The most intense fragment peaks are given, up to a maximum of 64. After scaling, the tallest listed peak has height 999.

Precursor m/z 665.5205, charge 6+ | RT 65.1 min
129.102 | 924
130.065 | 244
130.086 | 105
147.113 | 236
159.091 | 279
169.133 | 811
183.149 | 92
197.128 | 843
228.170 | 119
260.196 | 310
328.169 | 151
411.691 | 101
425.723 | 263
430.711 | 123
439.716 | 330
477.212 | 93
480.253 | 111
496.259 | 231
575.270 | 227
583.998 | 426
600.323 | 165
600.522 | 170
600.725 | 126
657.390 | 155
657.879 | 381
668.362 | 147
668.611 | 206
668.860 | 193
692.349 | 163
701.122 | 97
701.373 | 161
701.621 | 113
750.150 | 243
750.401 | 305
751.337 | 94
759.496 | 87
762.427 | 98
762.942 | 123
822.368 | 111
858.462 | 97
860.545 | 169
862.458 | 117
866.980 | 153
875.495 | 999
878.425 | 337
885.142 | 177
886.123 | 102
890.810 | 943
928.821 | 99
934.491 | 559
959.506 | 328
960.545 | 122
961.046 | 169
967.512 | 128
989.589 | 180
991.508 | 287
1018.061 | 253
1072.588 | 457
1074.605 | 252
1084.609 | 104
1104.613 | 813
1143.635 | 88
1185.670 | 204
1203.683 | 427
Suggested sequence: KPHNQSWLPVMPNSSHLDAVPQATQISRSRVHNKK [very likely, 90%]
Molecular formula: C173H279N57O50S | Precursor mass error: +0.8 ppm | Intensity explained: 45% | Bond coverage: 14 of 34 | Protein match: SWI/SNF-related matrix-associated actin-dependent regulator of chromatin subfamily B member 1-A isoform X1 (LOC113503098, A0A7E5WKR5) | Taxon: Trichoplusia ni | Precursor neutral mass: 3987.079 Da | Residues whose order the peaks leave open: K1-S6, N13-S15, A19-V20, P21-Q22, A23-K34
Peaks accounted for:
875.495  y15++
890.810  y24+++
129.102  y1-H2O
934.491  y25+++
583.998  y15+++
878.425  b7
439.716  b7++
991.508  b8
159.091  imm W
1018.061  y18++
1074.605  y19++
147.113  y1
496.259  b8++
961.046  y17++ isotope
692.349  b6
866.980  y15-NH3++
328.169  int. PVM
967.512  y26+++
762.942  y13++
430.711  b7-H2O++
960.545  y17++
130.086  y1-NH3
762.427  y20+++
858.462  y23+++

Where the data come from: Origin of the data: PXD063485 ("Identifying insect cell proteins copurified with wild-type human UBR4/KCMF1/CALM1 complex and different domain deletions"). This sample is of Trichoplusia ni origin. Recorded for this sample: strain: High Five cells; material: purified recombinant human UBR4/KCMF1/CALM1 complex with copurified insect proteins; extract: HisTrap affinity and size-exclusion purification. enzyme=trypsin. Note that the data were acquired on Orbitrap Exploris 480 with HCD fragmentation.